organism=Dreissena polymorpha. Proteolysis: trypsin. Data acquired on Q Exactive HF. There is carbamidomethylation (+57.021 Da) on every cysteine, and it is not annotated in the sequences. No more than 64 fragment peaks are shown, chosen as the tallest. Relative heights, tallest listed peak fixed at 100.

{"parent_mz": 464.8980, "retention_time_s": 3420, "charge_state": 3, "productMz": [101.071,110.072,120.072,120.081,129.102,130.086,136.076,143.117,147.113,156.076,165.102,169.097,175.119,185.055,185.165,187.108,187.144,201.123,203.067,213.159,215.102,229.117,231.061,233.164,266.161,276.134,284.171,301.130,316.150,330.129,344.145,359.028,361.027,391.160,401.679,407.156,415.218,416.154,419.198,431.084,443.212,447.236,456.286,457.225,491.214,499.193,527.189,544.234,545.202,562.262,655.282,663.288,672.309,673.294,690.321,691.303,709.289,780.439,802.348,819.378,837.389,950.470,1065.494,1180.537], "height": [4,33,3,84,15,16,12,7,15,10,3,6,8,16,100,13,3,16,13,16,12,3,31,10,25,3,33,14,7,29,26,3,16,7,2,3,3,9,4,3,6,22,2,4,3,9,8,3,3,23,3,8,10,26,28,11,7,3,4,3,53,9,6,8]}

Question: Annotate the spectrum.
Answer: 147.11 (y1) | 284.17 (y2) | 447.24 (y3) | 562.26 (y4) | 690.32 (y5) | 837.39 (y6) | 419.20 (y6(2+)) | 950.47 (y7) | 1065.49 (y8) | 1180.54 (y9) | 213.16 (b2) | 443.21 (b4) | 129.10 (y1-18) | 130.09 (y1-17) | 266.16 (y2-18) | 673.29 (y5-17) | 185.17 (a2) | 415.22 (a4) | 187.11 (VD-28 internal) | 201.12 (DL-28 internal) | 203.07 (DD-28 internal) | 215.10 (VD internal) | 229.12 (DL internal) | 231.06 (DD internal) | 276.13 (FQ internal) | 301.13 (YH internal) | 330.13 (VDD internal) | 344.15 (DDL internal) | 391.16 (FQN(deam) internal) | 407.16 (QN(deam)Y internal) | 416.15 (N(deam)YH internal) | 491.21 (DDLF internal) | 101.07 (imm Q) | 110.07 (imm H) | 120.08 (imm F) | 136.08 (imm Y)

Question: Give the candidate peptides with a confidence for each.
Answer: LVDDLFQN(deam)YHK [99%]